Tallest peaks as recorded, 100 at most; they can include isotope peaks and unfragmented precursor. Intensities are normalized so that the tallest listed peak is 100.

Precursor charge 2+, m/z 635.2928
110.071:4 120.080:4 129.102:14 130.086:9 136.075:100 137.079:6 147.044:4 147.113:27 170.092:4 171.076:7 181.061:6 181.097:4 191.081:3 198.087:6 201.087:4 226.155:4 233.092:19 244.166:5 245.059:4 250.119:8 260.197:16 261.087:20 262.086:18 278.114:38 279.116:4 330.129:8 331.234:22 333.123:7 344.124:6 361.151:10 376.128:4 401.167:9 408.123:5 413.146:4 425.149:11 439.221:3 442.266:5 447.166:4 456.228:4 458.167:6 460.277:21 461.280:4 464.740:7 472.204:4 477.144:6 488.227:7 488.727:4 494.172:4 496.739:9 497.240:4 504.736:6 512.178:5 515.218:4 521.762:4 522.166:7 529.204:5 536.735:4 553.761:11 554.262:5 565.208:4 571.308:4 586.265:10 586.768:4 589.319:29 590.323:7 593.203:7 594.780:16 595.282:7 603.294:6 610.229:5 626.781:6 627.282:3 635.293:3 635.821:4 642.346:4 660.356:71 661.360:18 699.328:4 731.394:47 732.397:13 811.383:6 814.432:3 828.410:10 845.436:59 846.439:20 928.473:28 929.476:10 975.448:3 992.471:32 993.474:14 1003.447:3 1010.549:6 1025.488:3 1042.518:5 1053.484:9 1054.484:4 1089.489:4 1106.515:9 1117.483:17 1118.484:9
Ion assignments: 147.113: y1 | 260.197: y2 | 331.234: y3 | 460.277: y4 | 589.319: y5 | 660.356: y6 | 731.394: y7 | 845.436: y8 | 992.471: y9 | 496.739: y9++ | 1106.515: y10 | 553.761: y10++ | 278.114: b2 | 425.149: b3 | 610.229: b5 | 129.102: y1-H2O | 130.086: y1-NH3 | 442.266: y4-H2O | 571.308: y5-H2O | 642.346: y6-H2O | 828.410: y8-NH3 | 928.473: y9-CH4SO | 975.448: y9-NH3 | 464.740: y9-CH4SO++ | 488.227: y9-NH3++ | 1042.518: y10-CH4SO | 1089.489: y10-NH3 | 521.762: y10-CH4SO++ | 261.087: b2-NH3 | 361.151: b3-CH4SO | 408.123: b3-NH3 | 522.166: b4-NH3 | 593.203: b5-NH3 | 250.119: a2 | 603.294: precursor-CH4SO++ | 626.781: precursor-NH3++ | 635.293: precursor++ | 201.087: int(AE) | 262.086: int(NM(ox)) | 330.129: int(AEE) | 333.123: int(M(ox)NA) | 376.128: int(NM(ox)N) | 401.167: int(AAEE) | 447.166: int(NM(ox)NA) | 136.075: Imm-Y | 137.079: Imm-Y isotope | 279.116: b2 isotope | 461.280: y4 isotope | 488.727: y9-NH3++ isotope | 497.240: y9++ isotope | 554.262: y10++ isotope | 590.323: y5 isotope | 627.282: precursor-NH3++ isotope | 661.360: y6 isotope | 732.397: y7 isotope | 846.439: y8 isotope | 929.476: y9-CH4SO isotope | 993.474: y9 isotope
Ranked matches:
#1 YNM(ox)NAAEEALK: very strong
Modified residues: oxidation on M3; Monoisotopic mass: 1268.5707 Da; Explained intensity: 78%; Backbone bonds with an ion: 10 of 10; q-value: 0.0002; Precursor neutral mass: 1268.571 Da; Stretches of unproven order: none

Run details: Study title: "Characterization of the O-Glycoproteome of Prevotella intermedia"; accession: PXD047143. Organism of origin: Prevotella intermedia ATCC 25611 = DSM 20706. The sample: strain: ATCC 25611. The protease here was trypsin. The spectra come from Orbitrap Fusion Lumos, and fragmentation was by HCD.